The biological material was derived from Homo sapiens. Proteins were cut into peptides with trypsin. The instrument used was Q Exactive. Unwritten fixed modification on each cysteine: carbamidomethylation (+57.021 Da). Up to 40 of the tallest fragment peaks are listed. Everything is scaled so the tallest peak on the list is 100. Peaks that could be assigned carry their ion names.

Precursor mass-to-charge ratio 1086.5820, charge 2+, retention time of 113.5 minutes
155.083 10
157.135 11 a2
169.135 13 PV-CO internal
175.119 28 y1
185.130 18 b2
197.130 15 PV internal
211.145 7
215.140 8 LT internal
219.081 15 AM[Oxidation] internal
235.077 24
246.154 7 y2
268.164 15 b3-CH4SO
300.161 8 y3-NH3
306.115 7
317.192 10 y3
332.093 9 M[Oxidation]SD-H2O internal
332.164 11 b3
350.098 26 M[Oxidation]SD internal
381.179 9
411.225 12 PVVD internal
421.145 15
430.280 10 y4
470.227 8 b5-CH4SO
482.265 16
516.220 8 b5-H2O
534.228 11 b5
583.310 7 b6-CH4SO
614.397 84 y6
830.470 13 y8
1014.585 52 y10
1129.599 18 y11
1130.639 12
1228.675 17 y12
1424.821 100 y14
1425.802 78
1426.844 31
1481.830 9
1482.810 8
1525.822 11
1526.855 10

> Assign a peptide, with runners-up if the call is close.
  LAM[Oxidation]SDLTPVVDAITDALLAAR - high, 99%

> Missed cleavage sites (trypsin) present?
Zero missed sites.

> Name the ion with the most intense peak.
The peak at m/z 1424.821 is assigned to y14, which represents the last 14 residues (PVVDAITDALLAAR), charge 1+.

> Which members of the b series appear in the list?
b2, b3 and b5.